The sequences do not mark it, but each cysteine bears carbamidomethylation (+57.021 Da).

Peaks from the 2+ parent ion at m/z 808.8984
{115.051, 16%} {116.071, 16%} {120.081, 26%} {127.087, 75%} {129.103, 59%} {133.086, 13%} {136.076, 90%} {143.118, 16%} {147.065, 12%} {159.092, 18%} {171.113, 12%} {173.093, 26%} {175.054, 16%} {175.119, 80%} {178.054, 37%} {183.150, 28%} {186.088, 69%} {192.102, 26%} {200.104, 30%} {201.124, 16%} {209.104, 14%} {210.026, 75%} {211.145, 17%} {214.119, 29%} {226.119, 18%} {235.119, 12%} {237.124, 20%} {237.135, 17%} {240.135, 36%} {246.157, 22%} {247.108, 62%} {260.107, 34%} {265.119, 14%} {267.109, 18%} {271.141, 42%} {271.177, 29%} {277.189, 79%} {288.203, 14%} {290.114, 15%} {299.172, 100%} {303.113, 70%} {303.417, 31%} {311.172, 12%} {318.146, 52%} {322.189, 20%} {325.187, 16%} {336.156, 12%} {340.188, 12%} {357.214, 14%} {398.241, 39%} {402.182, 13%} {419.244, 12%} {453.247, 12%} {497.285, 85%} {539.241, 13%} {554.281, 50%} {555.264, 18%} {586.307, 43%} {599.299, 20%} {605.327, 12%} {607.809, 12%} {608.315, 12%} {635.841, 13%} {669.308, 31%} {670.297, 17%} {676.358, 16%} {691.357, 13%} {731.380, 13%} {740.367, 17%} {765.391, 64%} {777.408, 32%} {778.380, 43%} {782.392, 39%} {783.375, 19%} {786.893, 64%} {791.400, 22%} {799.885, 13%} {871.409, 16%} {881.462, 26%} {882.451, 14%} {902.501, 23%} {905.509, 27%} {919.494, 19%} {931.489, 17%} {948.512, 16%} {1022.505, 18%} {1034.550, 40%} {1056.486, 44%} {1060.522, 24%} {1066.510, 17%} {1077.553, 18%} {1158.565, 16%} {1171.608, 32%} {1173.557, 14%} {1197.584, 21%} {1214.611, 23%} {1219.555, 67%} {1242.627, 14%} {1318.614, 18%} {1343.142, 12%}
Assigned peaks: y1 at 175.12; y2 at 246.16; y5 at 497.29; y7 at 740.37; y8 at 871.41; y10 at 1056.49; y11 at 1219.56; y12 at 1318.61; b1 at 115.05; b2 at 186.09; b3 at 299.17; b4 at 398.24; y6-H2O at 608.32; a3 at 271.18; PGA internal at 226.12; imm Y at 136.08
Best candidate: [Carbamyl]-AALVYGQMNEPPGAR (90%)
Formula: C69H109N21O22S
Theoretical neutral mass: 1615.7777 Da
Mass error: +2.8 ppm
Cleavages seen: 10 of 14
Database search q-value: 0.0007
Taxon: Candidatus Nitrospira
Observed mass: 1615.782 Da
Stretches of unproven order: G6-Q7, N9-E10, P11-G13

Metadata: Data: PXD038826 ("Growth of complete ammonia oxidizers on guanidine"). This one is from Candidatus Nitrospira inopinata. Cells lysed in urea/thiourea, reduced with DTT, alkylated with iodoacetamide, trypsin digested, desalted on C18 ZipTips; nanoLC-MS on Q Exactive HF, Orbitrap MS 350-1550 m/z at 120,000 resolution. The proteins underwent trypsin digestion. Fragmentation was carried out by HCD, with Q Exactive HF as the instrument.